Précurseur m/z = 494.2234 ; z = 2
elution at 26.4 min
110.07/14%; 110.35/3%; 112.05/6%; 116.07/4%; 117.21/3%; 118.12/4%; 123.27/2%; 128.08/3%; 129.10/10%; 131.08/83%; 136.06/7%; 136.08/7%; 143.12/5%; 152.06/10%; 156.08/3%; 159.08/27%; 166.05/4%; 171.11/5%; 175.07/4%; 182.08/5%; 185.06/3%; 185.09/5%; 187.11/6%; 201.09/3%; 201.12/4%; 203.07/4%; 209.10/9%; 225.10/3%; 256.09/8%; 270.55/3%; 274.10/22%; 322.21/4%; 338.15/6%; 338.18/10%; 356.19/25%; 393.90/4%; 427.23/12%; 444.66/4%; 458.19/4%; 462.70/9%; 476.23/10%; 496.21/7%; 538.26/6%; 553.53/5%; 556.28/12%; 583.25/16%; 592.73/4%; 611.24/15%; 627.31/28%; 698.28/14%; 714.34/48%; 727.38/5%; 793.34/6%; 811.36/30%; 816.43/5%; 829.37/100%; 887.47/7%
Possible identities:
1) SADSAEAHSL	99%
PTMs: none | Calculated mass: 986.4305 Da | Precursor error: +1.8 ppm | Bonds covered: 6 of 9 | Measured neutral mass: 986.432 Da | Order not fixed by the main ion series: S1-A2, H8-L10
Assignments: {"356.19": "y3", "427.23": "y4", "556.28": "y5", "627.31": "y6", "714.34": "y7", "829.37": "y8", "159.08": "b2", "274.10": "b3", "201.12": "y2-18", "338.18": "y3-18", "538.26": "y5-18", "811.36": "y8-18", "256.09": "b3-18", "131.08": "a2", "175.07": "internal DS-28", "185.06": "internal DS-18", "201.09": "internal AE", "203.07": "internal DS", "209.10": "internal AH", "225.10": "internal HS", "338.15": "internal EAH", "110.07": "immonium H"}

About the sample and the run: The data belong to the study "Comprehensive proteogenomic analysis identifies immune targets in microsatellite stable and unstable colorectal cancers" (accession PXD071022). Taxon: Homo sapiens. Conditions of this sample: material: primary tumor tissue (rectum); clinical group: rectum adenocarcinoma; extract: HLA class I peptides (W6/32 immunoprecipitation). A protease was not used on the sample before the peptides were measured. Data were collected on Orbitrap Ascend.